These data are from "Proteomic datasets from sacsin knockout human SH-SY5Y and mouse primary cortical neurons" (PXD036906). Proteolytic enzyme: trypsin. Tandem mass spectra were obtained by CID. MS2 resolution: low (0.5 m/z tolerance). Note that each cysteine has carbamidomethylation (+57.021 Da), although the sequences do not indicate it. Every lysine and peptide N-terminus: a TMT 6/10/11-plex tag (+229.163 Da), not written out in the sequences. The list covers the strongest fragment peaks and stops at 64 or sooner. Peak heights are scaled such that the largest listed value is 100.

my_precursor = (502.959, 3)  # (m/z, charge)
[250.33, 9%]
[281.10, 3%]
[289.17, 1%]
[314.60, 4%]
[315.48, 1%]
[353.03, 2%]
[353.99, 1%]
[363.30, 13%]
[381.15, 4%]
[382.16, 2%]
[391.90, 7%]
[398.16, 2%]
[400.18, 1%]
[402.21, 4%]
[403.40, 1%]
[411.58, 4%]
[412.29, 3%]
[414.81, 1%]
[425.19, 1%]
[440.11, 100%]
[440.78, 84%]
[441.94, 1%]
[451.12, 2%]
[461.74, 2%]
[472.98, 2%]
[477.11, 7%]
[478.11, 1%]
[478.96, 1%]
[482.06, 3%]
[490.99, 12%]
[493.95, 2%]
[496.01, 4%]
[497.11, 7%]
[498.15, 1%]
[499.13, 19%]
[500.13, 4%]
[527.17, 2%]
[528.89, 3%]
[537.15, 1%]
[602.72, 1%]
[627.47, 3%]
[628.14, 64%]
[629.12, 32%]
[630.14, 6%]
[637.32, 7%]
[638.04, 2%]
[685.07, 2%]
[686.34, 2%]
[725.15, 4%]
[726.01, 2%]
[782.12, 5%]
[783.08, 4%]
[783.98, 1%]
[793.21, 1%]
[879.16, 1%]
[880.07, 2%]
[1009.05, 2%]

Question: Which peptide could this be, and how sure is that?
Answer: VAVEPPWPLNR
Match confidence: confident

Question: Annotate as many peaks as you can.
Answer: 250.33 = y4++ or b3++, 363.30 = b5++, 402.21 = y3, 403.40 = y3 iso1, 411.58 = b6++, 440.11 = y7++, 499.13 = y4 or b3, 628.14 = b4, 629.12 = b4 iso1, 685.07 = y5, 725.15 = b5, 726.01 = b5 iso1, 782.12 = y6